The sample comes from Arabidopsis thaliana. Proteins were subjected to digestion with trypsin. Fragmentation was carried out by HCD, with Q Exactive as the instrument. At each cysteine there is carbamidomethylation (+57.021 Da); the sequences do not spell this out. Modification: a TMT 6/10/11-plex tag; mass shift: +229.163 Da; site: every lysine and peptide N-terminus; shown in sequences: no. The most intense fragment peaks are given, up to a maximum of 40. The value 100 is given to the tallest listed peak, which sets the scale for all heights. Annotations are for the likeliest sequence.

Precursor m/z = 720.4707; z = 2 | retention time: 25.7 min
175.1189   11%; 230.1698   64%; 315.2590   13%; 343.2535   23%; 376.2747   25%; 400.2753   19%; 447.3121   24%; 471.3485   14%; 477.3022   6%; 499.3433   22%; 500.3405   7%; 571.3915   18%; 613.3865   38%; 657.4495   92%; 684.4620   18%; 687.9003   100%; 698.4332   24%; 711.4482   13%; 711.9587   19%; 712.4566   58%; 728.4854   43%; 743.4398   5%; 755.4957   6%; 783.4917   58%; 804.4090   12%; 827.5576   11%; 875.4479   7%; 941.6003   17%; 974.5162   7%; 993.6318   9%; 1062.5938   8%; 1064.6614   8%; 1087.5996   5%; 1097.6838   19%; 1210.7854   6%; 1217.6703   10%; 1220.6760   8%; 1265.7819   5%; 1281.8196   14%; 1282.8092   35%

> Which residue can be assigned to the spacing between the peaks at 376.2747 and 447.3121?
Measured gap 71.0374 versus residue mass 71.0371: a match to alanine (A).

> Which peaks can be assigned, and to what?
376.2747 y1; 447.3121 y2; 657.4495 y4; 728.4854 y5; 827.5576 y6; 941.6003 y7; 1097.6838 y9; 343.2535 b1; 400.2753 b2; 499.3433 b3; 613.3865 b4; 712.4566 b5; 783.4917 b6; 993.6318 b8; 1064.6614 b9; 315.2590 a1; 471.3485 a3; 684.4620 a5; 755.4957 a6; 711.9587 p-NH3²⁺; 230.1698 tag ion

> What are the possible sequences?
LGVNVAPIAK (confidence 99%)

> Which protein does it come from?
Jacalin-related lectin 35 (JAL35, O04309), residues 442 to 451 (other genes whose proteins hold it: 5).

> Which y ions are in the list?
y1, y2, y4, y5, y6, y7 and y9.